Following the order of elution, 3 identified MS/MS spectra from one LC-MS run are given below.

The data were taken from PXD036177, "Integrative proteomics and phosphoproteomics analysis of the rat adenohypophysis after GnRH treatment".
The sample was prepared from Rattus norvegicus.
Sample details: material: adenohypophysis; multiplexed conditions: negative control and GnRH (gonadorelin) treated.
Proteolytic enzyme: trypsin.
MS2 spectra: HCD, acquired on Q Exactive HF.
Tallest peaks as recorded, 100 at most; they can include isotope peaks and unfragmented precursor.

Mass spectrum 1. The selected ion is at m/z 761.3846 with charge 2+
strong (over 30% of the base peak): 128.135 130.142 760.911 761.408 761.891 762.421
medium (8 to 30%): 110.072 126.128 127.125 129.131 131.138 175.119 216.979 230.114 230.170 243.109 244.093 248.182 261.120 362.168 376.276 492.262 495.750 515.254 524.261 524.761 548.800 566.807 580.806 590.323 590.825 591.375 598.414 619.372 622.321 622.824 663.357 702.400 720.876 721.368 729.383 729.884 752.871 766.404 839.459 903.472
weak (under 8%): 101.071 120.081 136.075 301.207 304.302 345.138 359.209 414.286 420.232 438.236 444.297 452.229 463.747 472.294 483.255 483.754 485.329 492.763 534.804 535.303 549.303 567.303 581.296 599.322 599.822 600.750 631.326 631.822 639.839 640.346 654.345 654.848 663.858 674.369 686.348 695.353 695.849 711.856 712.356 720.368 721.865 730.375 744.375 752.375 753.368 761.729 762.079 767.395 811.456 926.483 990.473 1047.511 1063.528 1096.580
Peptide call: (tmt)-EIFM(ox)HSGLTQN
Match confidence: confident
Other contenders: n/a
Elemental formula: C63[13C]4H105N16[15N]O21S | Precursor mass error: +3.3 ppm | Backbone bonds with an ion: 10 of 10 | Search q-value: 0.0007 | Specificity: one end was not made by the enzyme
Marked peaks: 130.142 is reporter ion | 128.135 is reporter ion | 126.128 is reporter ion | 127.125 is reporter ion | 129.131 is reporter ion | 729.383 is precursor-CH4SO++ | 131.138 is reporter ion | 230.170 is tag ion | 110.072 is imm(H) | 729.884 is precursor-CH4SO++ M+1 | 622.321 is b(9)-H2O++ | 524.261 is b(7)++ | 752.871 is precursor-NH3++ | 702.400 is b(4)-CH4SO+ | 766.404 is b(4)+ | 261.120 is y(2)+ | 515.254 is y(5)-NH3+ | 495.750 is b(6)++ | 591.375 is a(3)+ | 524.761 is b(7)++ M+1 | 243.109 is y(2)-H2O+ | 244.093 is y(2)-NH3+ | 619.372 is b(3)+ | 622.824 is b(9)-H2O++ M+1 | 903.472 is b(5)+ | 580.806 is b(8)++ | 362.168 is y(3)+ | 839.459 is b(5)-CH4SO+ | 631.326 is b(9)++ | 472.294 is b(2)+ | 695.353 is b(10)++ | 686.348 is b(10)-H2O++ | 452.229 is b(5)++ | 752.375 is precursor-H2O++ | 359.209 is b(1)+ | 753.368 is precursor-NH3++ M+1 | 345.138 is y(3)-NH3+ | 444.297 is a(2)+ | 990.473 is b(6)+ | 101.071 is imm(Q) | 631.822 is b(9)++ M+1 | 695.849 is b(10)++ M+1 | 120.081 is imm(F) | 1047.511 is b(7)+

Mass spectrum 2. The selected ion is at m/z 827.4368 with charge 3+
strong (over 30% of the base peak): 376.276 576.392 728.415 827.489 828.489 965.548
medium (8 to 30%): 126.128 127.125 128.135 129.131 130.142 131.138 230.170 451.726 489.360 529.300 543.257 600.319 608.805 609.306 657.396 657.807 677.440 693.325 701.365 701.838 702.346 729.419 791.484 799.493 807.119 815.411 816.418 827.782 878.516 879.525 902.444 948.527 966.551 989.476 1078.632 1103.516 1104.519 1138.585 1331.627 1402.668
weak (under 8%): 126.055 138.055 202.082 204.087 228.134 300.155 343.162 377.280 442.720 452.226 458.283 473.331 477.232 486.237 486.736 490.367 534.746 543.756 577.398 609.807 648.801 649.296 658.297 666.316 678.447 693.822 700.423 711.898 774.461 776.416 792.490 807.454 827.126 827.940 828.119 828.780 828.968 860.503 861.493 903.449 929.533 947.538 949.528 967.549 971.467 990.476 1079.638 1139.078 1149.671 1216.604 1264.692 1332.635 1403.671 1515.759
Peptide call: (tmt)-PSDATNSSNLDALSSNTSLK(tmt)
Match confidence: confident
Other contenders: n/a
Elemental formula: C97[13C]8H176N26[15N]2O40 | Precursor mass error: +3.1 ppm | Backbone bonds with an ion: 16 of 19 | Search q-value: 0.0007
Marked peaks: 965.548 is y(7)+ | 376.276 is y(1)+ | 576.392 is y(3)+ | 878.516 is y(6)+ | 489.360 is y(2)+ | 815.411 is b(6)+ | 677.440 is y(4)+ | 791.484 is y(5)+ | 966.551 is y(7)+ M+1 | 1103.516 is b(9)+ | 701.365 is b(5)+ | 902.444 is b(7)+ | 600.319 is b(4)+ | 989.476 is b(8)+ | 948.527 is y(7)-NH3+ | 127.125 is reporter ion | 1402.668 is b(12)+ | 129.131 is reporter ion | 879.525 is y(6)+ M+1 | 131.138 is reporter ion | 130.142 is reporter ion | 230.170 is tag ion | 126.128 is reporter ion | 1078.632 is y(8)+ | 128.135 is reporter ion | 1331.627 is b(11)+ | 816.418 is b(6)+ M+1 | 1104.519 is b(9)+ M+1 | 947.538 is y(7)-H2O+ | 861.493 is y(6)-NH3+ | 577.398 is y(3)+ M+1 | 792.490 is y(5)+ M+1 | 1403.671 is b(12)+ M+1 | 678.447 is y(4)+ M+1 | 774.461 is y(5)-NH3+ | 1216.604 is b(10)+ | 971.467 is b(8)-H2O+ | 377.280 is y(1)+ M+1 | 903.449 is b(7)+ M+1 | 1332.635 is b(11)+ M+1 | 1264.692 is y(10)+ | 343.162 is internal-NLD | 949.528 is y(7)-NH3+ M+1 | 990.476 is b(8)+ M+1 | 860.503 is y(6)-H2O+ | 228.134 is internal-NL | 300.155 is internal-LDA | 967.549 is y(7)+ M+2 | 1515.759 is b(13)+ | 202.082 is internal-NS | 490.367 is y(2)+ M+1 | 1079.638 is y(8)+ M+1 | 1149.671 is y(9)+

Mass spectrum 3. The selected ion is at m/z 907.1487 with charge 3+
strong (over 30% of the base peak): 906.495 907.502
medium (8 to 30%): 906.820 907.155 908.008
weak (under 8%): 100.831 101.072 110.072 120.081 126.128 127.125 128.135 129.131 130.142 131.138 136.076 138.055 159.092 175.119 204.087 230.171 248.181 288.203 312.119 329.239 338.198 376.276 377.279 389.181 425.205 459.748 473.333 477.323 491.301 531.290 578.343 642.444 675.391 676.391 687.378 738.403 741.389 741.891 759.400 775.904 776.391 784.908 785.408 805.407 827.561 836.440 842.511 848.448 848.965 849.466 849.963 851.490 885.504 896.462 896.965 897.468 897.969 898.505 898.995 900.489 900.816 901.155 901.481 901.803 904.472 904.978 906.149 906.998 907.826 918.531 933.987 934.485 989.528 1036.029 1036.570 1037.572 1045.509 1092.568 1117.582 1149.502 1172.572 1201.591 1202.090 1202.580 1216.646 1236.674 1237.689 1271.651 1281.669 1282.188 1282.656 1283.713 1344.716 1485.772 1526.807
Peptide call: (tmt)-NFGQELAQVQHSIGQLC(cam)TTK(tmt) selected as M+2
Match confidence: fairly confident
Other contenders: n/a
Elemental formula: C112[13C]8H195N31[15N]2O36S | Backbone bonds with an ion: 13 of 19 | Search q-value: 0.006
Marked peaks: 376.276 is y(1)+ | 230.171 is tag ion | 130.142 is reporter ion | 127.125 is reporter ion | 131.138 is reporter ion | 126.128 is reporter ion | 129.131 is reporter ion | 128.135 is reporter ion | 1036.570 is y(7)+ | 110.072 is imm(H) | 1236.674 is y(9)+ | 784.908 is b(12)++ | 900.489 is y(14)++ | 738.403 is y(4)+ | 785.408 is b(12)++ M+1 | 1037.572 is y(7)+ M+1 | 1344.716 is b(10)+ | 851.490 is y(5)+ | 1117.582 is b(8)+ | 687.378 is y(10)++ | 741.389 is b(11)++ | 377.279 is y(1)+ M+1 | 776.391 is b(12)-NH3++ | 775.904 is b(12)-H2O++ | 805.407 is b(5)+ | 989.528 is b(7)+ | 120.081 is imm(F) | 101.072 is imm(Q) | 1216.646 is b(9)+ | 741.891 is b(11)++ M+1 | 933.987 is b(15)++ | 934.485 is b(15)++ M+1 | 477.323 is y(2)+